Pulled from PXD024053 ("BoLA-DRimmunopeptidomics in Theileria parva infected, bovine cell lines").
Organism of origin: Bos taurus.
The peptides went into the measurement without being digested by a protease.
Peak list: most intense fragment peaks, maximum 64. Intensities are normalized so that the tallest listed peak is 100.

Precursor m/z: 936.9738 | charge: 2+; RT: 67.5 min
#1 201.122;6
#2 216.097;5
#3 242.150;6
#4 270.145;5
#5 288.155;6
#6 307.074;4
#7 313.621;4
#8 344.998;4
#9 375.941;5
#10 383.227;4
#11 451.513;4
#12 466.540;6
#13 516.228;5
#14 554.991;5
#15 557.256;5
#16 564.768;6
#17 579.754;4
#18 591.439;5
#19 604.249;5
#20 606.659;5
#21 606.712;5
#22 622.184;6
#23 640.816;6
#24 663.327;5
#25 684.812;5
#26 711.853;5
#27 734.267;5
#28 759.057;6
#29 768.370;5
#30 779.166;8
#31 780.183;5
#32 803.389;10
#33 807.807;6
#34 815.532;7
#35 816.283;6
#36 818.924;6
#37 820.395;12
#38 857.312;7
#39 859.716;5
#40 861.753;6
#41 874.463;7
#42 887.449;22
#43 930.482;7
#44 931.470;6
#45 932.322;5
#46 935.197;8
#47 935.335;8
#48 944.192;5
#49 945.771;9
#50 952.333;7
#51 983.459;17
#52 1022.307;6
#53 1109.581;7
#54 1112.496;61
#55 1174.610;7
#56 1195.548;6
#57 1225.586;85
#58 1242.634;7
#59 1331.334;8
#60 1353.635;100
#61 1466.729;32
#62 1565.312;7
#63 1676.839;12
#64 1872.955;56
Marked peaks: {"216.097": "b2", "820.395": "b7", "983.459": "b8", "1112.496": "b9", "1225.586": "b10", "1353.635": "b11", "1466.729": "b12", "201.122": "internal-LS", "242.150": "internal-IQ", "270.145": "internal-LSS-H2O", "288.155": "internal-LSS"}
Match: TNGDRYIYEIQLSSIT (prob. 90%)
Mods: none
Error: +3.5 ppm
Intensity explained: 47%
Backbone bonds with an ion: 7 of 15
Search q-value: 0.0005
Stretches of unproven order: T1-N2, G3-I7, S13-T16